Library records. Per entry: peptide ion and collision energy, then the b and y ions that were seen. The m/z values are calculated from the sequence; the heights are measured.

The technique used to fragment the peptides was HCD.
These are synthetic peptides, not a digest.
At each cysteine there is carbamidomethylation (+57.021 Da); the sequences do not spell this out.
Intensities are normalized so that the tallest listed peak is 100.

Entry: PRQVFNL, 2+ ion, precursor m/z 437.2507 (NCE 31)
132.102 34 y1
241.148 19 b4(2+)
246.145 15 y2
254.161 24 b2
314.682 9 b5(2+)
371.703 9 b6(2+)
382.220 34 b3
481.288 100 b4
628.357 81 b5
742.399 66 b6
776.441 4 y6

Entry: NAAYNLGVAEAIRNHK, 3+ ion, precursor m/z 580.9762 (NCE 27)
147.113 24 y1
186.087 39 b2
257.124 20 b3
420.188 2 b4
469.762 3 y8(2+)
519.296 5 y9(2+)
547.807 22 y10(2+)
554.316 2 y4
604.349 12 y11(2+)
661.370 39 y12(2+)
738.437 3 y6
742.902 80 y13(2+)
778.421 100 y14(2+)
813.939 19 y15(2+)
938.517 5 y8
1094.607 3 y10

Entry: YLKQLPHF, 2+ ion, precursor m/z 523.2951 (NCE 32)
166.086 55 y1
277.155 17 b2
303.145 39 y2
385.221 52 y6(2+)
400.198 100 y3
440.756 16 b7(2+)
441.763 30 y7(2+)
513.282 21 y4
641.341 27 y5
646.392 12 b5
769.436 82 y6

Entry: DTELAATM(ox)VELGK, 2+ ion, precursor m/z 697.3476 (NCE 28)
147.113 4 y1
204.134 25 y2
217.082 22 b2
317.218 20 y3
346.124 72 b3
397.210 3 y7(2+)
432.728 2 y8(2+)
446.261 15 y4
459.209 26 b4
468.247 3 y9(2+)
524.789 4 y10(2+)
530.246 19 b5
545.329 11 y5
589.310 1 y11(2+)
601.283 8 b6
692.365 14 y6
702.330 3 b7
793.412 45 y7
849.366 1 b8
864.450 83 y8
935.487 100 y9
948.434 2 b9
1048.571 33 y10
1077.477 2 b10
1177.613 8 y11

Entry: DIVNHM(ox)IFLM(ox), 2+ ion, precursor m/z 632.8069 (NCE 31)
166.053 100 y1
229.118 14 b2
279.137 48 y2
328.187 2 b3
363.666 2 b6(2+)
420.208 3 b7(2+)
426.206 11 y3
493.742 3 b8(2+)
579.289 9 b5
726.324 24 b6
823.384 2 y6
839.408 37 b7
937.427 3 y7
986.476 34 b8
1036.495 5 y8
1099.560 13 b9

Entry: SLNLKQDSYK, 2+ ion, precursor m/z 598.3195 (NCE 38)
147.113 63 y1
201.123 76 b2
310.176 28 y2
315.166 65 b3
384.698 10 y6(2+)
397.208 45 y3
428.250 11 b4
441.240 9 y7(2+)
498.261 15 y8(2+)
512.235 44 y4
554.803 4 y9(2+)
640.294 66 y5
684.404 6 b6
768.389 100 y6
799.431 10 b7
881.473 45 y7
886.463 7 b8
995.516 48 y8

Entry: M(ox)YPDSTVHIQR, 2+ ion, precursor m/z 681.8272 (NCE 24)
175.119 5 y1
303.178 9 y2
311.106 39 b2
408.159 2 b3
416.262 7 y3
420.738 3 y7(2+)
523.186 3 b4
526.778 100 y9(2+)
553.320 14 y4
608.309 5 y10(2+)
652.389 6 y5
753.437 4 y6
810.334 3 b7
840.469 11 y7
947.393 3 b8
955.496 5 y8
1052.548 93 y9
1060.477 6 b9
1188.535 3 b10
1215.612 3 y10

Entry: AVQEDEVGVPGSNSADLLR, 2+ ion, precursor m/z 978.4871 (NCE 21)
175.119 3 y1
288.203 1 y2
299.171 2 b3
401.287 1 y3
428.214 2 b4
516.314 1 y4
543.241 3 b5
672.284 7 b6
771.352 14 b7
788.426 1 y7
828.373 15 b8
893.434 2 y17(2+)
927.442 49 b9
932.480 1 y9
1029.532 100 y10
1128.601 3 y11
1185.622 16 y12
1284.691 3 y13

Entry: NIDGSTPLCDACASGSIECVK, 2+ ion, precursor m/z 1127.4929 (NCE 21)
147.113 16 y1
228.134 9 b2
246.181 9 y2
400.183 9 b4
406.212 20 y3
487.215 9 b5
535.254 29 y4
588.262 49 b6
648.339 11 y5
735.371 8 y6
792.392 28 y7
798.399 12 b8
833.865 17 y15(2+)
879.424 26 y8
884.389 9 y16(2+)
950.461 16 y9
956.416 8 y18(2+)
1110.492 100 y10
1181.529 13 y11
1304.525 11 b12
1456.587 12 y13
1666.723 47 y15
1719.731 11 b17

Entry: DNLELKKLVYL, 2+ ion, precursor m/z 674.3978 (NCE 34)
132.102 7 y1
230.077 100 b2
295.165 63 y2
343.161 27 b3
394.234 1 y3
438.799 1 y7(2+)
472.204 21 b4
477.785 2 b8(2+)
503.321 2 y8(2+)
527.319 4 b9(2+)
559.863 8 y9(2+)
585.288 7 b5
608.850 2 b10(2+)
616.884 4 y10(2+)
635.413 9 y5
763.508 10 y6
841.478 9 b7
876.592 8 y7
954.562 14 b8
1005.634 8 y8
1053.630 18 b9
1118.718 3 y9